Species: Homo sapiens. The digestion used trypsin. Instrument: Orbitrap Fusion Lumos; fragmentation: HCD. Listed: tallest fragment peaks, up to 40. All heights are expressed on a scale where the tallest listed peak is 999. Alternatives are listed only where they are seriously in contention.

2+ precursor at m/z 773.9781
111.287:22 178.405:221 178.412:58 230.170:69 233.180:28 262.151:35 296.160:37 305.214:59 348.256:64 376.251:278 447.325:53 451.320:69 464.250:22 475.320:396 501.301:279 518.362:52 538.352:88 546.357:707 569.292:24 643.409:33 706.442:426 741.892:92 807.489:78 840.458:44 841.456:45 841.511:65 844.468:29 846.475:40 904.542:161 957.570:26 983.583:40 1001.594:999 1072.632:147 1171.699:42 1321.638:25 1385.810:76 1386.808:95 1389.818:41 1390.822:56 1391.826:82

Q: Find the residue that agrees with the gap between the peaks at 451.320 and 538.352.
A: A difference of 87.032 is observed; it matches serine (S), residue mass 87.032.

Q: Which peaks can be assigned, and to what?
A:
y1 451.320
y2 538.352
y4 706.442
y5 807.489
y6 904.542
y7 1001.594
y7++ 501.301
y8 1072.632
y9 1171.699
b1 376.251
b2 475.320
b3 546.357
b4 643.409
b6 841.511
y7-H2O 983.583
a1 348.256
a2 447.325
a3 518.362
internal PPT 296.160
internal PPTPA 464.250
tag ion 305.214

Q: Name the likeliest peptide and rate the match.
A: [+304.2071]-AVAPPTPASK[+304.2071]
Probability: 99%
Also possible: none in contention

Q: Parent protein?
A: Chromobox protein homolog 2 (CBX2, Q14781), residues 418 to 427.

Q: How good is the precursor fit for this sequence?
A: The m/z calculates to 773.9761, so the error is +2.6 ppm.

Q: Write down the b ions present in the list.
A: b1, b2, b3, b4 and b6.

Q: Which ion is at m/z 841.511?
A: Peak at m/z 841.511, assigned b6: the first 6 residues (AVAPPT), charge 1+.